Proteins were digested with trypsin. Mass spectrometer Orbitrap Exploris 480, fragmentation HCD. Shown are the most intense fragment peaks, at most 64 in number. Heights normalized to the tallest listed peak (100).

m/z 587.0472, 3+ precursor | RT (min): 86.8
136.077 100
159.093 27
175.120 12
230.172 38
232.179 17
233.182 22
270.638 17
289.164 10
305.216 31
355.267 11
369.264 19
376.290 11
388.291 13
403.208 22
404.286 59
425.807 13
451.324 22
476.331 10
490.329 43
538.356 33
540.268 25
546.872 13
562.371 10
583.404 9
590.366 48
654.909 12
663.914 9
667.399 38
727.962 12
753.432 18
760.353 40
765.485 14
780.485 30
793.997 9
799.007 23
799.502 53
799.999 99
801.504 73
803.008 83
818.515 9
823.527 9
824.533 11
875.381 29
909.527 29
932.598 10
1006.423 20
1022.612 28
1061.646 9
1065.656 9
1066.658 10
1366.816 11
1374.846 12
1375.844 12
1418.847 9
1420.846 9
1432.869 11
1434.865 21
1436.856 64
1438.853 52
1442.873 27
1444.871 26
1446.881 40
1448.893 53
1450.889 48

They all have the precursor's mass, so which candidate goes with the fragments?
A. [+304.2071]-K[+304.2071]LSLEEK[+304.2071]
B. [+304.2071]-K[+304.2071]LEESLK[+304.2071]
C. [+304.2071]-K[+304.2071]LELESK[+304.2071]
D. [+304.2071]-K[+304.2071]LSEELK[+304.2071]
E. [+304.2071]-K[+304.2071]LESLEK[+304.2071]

Option C: [+304.2071]-K[+304.2071]LELESK[+304.2071]. Compare the matched b and y ions: 6 for A, 8 for B, 11 for C, 7 for D and 9 for E.

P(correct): 99%
Peaks accounted for: {"cleaved tag": 305.216, "b1^2": 369.264, "b2^2": 425.807, "y1": 451.324, "b3^2": 490.329, "y2": 538.356, "b4^2": 546.872, "b6^2": 654.909, "y3": 667.399, "y4": 780.485, "y5": 909.527, "y6": 1022.612}
Another precursor seems to contribute: [+304.2071]-VWYMDGYHNNR/3 at m/z 586.95, with y1 175.120, y2 289.164, y3 403.208, y4 540.268, b2 590.366, b3 753.432, y6 760.353, y7 875.381, y8 1006.423